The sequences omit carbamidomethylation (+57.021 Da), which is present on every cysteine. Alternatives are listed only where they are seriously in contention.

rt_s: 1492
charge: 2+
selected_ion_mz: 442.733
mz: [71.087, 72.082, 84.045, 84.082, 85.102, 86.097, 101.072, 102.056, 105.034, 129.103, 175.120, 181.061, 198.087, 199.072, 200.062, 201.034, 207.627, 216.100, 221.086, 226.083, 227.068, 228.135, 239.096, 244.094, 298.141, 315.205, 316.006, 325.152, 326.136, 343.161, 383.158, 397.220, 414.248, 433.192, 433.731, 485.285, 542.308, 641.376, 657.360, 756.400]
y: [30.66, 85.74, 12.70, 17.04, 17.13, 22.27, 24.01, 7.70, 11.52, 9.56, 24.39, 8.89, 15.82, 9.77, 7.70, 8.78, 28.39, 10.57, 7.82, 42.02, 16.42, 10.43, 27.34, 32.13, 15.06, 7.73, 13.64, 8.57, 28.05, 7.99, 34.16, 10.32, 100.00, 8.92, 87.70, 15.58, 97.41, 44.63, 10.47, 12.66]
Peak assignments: y4 = 414.248, y6 = 542.308, parent-H2O(2+) = 433.731, Imm-V = 72.082, y7 = 641.376, b2-H2O = 226.083, b4-NH3 = 383.158, b2 = 244.094, y4(2+) = 207.627, b3-NH3 = 326.136, y1 = 175.120, a1 = 101.072, b2-NH3 = 227.068, y5 = 485.285, Imm-Q-NH3 = 84.045, y8 = 756.400, a2 = 216.100, int VGA = 228.135, y4-NH3 = 397.220, b3-H2O = 325.152, b3 = 343.161
Sequences that fit: {"QDVGAPAAR": 0.99}
Elemental formula: C36H61N13O13 | Explained intensity: 74% | Bond coverage: 6 of 8 | Order not fixed by the main ion series: P6-A8

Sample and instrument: The enzyme used for digestion was trypsin. The experiment used Q Exactive as its mass spectrometer.